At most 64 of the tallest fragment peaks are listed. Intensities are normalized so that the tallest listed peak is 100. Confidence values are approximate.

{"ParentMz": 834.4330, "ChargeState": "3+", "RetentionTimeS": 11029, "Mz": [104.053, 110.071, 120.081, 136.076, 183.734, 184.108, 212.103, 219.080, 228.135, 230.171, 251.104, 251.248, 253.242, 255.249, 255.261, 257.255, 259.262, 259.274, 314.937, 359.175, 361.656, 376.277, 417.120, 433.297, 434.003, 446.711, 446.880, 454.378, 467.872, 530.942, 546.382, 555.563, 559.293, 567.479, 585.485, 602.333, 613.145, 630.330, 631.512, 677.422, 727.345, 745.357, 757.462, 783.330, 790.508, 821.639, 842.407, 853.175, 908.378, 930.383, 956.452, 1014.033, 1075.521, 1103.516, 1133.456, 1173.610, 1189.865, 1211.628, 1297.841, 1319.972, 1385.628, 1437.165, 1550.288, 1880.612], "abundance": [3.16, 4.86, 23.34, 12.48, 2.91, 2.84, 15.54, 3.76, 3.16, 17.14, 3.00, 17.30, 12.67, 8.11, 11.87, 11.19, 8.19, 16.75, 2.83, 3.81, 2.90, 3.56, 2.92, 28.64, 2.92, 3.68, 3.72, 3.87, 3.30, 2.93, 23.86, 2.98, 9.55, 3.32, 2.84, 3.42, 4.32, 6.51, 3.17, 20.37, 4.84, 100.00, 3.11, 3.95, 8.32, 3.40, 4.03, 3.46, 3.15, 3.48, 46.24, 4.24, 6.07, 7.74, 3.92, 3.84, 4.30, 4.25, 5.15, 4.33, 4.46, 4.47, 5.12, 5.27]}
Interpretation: [TMT6plex]-AEEADPNFYSMNLLMLGK[TMT6plex]
P(correct): 99%
Molecular formula: C106[13C]8H179N23[15N]2O33S2
Calculated mass: 2500.2748 Da
Matched intensity: 63%
Bond coverage: 11 of 17
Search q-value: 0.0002
Precursor neutral mass: 2500.277 Da
Order not shown by the fragments: A1-E3, Y9-L13
Explained peaks:
104.053	immonium M
120.081	immonium F
136.076	immonium Y
184.108	int. PN-CO
212.103	int. PN
219.080	int. SM
228.135	int. NL
230.171	whole tag
251.104	int. YS
359.175	int. PNF
376.277	y1
433.297	y2
546.382	y3
559.293	b3
602.333	a4
630.330	b4
677.422	y4
727.345	b5-H2O
745.357	b5
790.508	y5
842.407	b6
956.452	b7
1075.521	a8
1103.516	b8

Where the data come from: Biological source: Mytilus galloprovincialis. Experimental condition: material: oocytes; multiplexed conditions: seawater control, DMSO 1.5 M, ethylene glycol 1.5 M, each cryoprotectant with flash freezing or monitored slow freezing; fraction: 6. Proteolysis: trypsin. MS/MS acquired on LTQ Orbitrap Elite.